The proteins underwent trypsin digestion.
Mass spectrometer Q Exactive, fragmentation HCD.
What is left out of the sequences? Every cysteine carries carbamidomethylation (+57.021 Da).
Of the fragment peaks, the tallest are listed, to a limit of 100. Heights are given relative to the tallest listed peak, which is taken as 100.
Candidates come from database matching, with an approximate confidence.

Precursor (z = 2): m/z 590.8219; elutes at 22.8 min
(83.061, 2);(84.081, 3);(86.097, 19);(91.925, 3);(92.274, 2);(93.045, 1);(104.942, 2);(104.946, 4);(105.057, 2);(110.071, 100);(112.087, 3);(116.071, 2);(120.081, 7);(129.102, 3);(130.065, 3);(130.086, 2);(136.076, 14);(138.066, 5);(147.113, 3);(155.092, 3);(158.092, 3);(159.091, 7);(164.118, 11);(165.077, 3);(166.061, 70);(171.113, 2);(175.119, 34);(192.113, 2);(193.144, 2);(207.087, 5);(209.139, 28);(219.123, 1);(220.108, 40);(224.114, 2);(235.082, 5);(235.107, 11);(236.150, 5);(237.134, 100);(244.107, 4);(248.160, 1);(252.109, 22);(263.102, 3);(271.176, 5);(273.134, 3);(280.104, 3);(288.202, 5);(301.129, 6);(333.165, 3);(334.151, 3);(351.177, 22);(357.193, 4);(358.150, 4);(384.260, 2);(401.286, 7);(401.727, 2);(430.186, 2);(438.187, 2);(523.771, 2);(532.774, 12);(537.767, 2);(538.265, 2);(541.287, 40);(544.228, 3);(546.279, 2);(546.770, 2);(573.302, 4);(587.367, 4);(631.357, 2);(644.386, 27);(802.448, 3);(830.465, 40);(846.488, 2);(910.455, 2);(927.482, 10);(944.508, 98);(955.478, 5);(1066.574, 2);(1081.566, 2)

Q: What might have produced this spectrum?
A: VHNWGWLLR (very high)

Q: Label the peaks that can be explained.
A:
| m/z | ion |
|---|---|
| 86.097 | imm L/I |
| 110.071 | imm H |
| 112.087 | imm R-NH3 |
| 158.092 | y1-NH3 |
| 159.091 | imm W |
| 175.119 | y1 |
| 209.139 | a2 |
| 219.123 | b2-H2O |
| 224.114 | int(HN-CO) |
| 237.134 | b2 |
| 244.107 | int(WG) |
| 252.109 | int(HN) |
| 271.176 | y2-NH3 |
| 273.134 | int(NW-CO) |
| 288.202 | y2 |
| 301.129 | int(NW) |
| 333.165 | b3-H2O |
| 334.151 | b3-NH3 |
| 351.177 | b3 |
| 357.193 | int(GWL) |
| 358.150 | int(NWG) |
| 384.260 | y3-NH3 |
| 401.286 | y3 |
| 430.186 | int(WGW) |
| 438.187 | int(HNW) |
| 532.774 | y8-NH3^2 |
| 541.287 | y8^2 |
| 544.228 | int(NWGW) |
| 587.367 | y4 |
| 644.386 | y5 |
| 830.465 | y6 |
| 927.482 | y7-NH3 |
| 944.508 | y7 |
| 1081.566 | y8 |

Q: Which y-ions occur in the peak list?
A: y1, y2, y3, y4, y5, y6, y7 and y8.

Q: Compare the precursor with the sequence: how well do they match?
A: Calc. m/z 590.8223, error -0.8 ppm.